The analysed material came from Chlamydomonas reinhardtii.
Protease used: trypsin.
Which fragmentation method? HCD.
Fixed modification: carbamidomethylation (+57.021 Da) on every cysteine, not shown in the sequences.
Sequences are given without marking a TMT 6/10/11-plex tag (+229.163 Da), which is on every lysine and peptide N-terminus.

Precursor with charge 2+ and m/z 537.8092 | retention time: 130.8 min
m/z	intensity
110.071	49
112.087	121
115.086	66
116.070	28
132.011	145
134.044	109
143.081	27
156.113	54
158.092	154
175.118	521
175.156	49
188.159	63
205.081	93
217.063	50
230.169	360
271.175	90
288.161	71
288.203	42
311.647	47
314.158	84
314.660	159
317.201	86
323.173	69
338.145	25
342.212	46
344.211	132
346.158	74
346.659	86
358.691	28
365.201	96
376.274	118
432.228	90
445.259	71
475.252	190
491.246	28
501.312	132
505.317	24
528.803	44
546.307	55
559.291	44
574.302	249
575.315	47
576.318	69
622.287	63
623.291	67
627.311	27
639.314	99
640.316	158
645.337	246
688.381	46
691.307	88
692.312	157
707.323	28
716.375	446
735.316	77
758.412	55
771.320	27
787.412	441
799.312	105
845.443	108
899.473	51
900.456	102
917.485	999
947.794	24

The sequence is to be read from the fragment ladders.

For the precursor at m/z 537.8092 in charge state 2+, the neutral mass is 1073.604 Da.

y ladder (C-terminus first), start = water + proton (19.018):
y1 175.118: +156.100 = R
y2 288.203: +113.085 = L/I
y ion 501.312: +213.109 = maybe G + R, or N + V; order not shown
y ion 758.412: +257.100 = maybe A + W, or C(+57.02) + P, or E + Q; order not shown
Last y -> MH+ (whole peptide): 316.20 = S with the terminal +229.16

Beginning at a proton (1.007), read the b ions from the N-terminus:
b1 317.201: +316.194 = S with the terminal +229.16
b2 445.259: +128.058 = Q
b3 574.302: +129.043 = E
b4 645.337: +71.035 = A
b5 716.375: +71.038 = A
b6 787.412: +71.037 = A
What is left from the last b ion to MH+ less water: 269.19 = maybe L/I + R; order not shown

The spectrum is assigned to SQEAAALR, calculated mass 1073.603 Da. The ladders do not distinguish L from I.

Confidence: confident
Marked peaks: [(112.09, "imm(R-17)"), (158.09, "y1-17"), (175.12, "y1"), (230.17, "tag ion"), (271.18, "y2-17"), (288.20, "y2"), (317.20, "b1"), (342.21, "y3-17"), (445.26, "b2"), (501.31, "y5"), (528.80, "prec-18^2"), (546.31, "a3"), (574.30, "b3"), (645.34, "b4"), (688.38, "a5"), (716.38, "b5"), (758.41, "y7"), (787.41, "b6")]